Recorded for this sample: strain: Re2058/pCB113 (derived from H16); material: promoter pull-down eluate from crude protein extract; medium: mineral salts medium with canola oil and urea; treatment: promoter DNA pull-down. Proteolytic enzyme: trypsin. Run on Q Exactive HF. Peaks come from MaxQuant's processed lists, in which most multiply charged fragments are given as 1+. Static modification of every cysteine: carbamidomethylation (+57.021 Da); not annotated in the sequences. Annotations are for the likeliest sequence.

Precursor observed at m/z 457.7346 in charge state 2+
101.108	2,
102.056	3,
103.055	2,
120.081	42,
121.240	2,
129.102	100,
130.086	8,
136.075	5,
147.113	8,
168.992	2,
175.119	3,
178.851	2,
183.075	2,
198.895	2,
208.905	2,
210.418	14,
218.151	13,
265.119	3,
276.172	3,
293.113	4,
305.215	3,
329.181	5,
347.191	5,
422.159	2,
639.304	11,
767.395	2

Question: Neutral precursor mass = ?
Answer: Take the m/z, subtract 1.00728, multiply what remains by 2, and you get 913.455 Da.

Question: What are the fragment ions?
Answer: 129.102: y1-H2O; 120.081: imm. F; 218.151: y2; 639.304: y5; 147.113: y1; 130.086: y1-NH3; 136.075: imm. Y; 329.181: y3-H2O; 347.191: y3; 293.113: internal YE; 102.056: imm. E; 276.172: b2; 265.119: internal YE-CO; 767.395: y6; 101.108: imm. K; 422.159: internal YEE

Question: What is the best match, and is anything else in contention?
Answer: FKYEEAK
How sure: very high, 99%

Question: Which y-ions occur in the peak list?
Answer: y1, y2, y3, y5 and y6.

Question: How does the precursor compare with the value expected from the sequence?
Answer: The calculated m/z is 457.7345, so the error is +0.1 ppm.

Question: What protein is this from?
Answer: Translation initiation factor IF-3 (infC, A0AAE5ZCV1), residues 67 to 73.